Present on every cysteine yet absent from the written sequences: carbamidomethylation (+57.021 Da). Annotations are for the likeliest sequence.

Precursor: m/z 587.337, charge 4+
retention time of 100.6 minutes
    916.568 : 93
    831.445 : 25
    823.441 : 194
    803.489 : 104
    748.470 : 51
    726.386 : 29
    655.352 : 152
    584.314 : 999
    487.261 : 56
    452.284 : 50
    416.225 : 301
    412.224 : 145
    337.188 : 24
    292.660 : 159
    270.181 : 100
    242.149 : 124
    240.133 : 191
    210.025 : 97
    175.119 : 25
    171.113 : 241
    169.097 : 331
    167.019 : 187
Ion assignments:
y1 +R	175.119
y4 +PSG	416.225
y5 +A	487.261
y6 +P	584.314
y6++	292.660
y7 +A	655.352
y8 +A	726.386
y9 +P	823.441
y9++	412.224
b2 +VA	171.113
b3 +A	242.149
AP internal	169.097
AAP internal	240.133
PAPA internal	337.188
PLVAA internal	452.284
Peptide matches:
* VAAPTPAPAKPLVAAPAPAAPAPSGR: 90%
Explained intensity: 82%
Bonds covered: 9 of 25
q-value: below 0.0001
Protein match: Response regulator (PP_5324, Q88C59)
Species: Pseudomonas putida
Order not shown by the fragments: V1-A2, P4-A17, P23-G25

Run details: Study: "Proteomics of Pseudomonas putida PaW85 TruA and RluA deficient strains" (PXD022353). The analysed material came from Pseudomonas putida KT2440. Sample details: strain: PaW85 (KT2440 isogenic); material: whole cells; genotype: wild type; medium: M9 glucose + casamino acids; time: mid-log phase. Digestion of the proteins employed trypsin. Spectrometer: LTQ Orbitrap XL.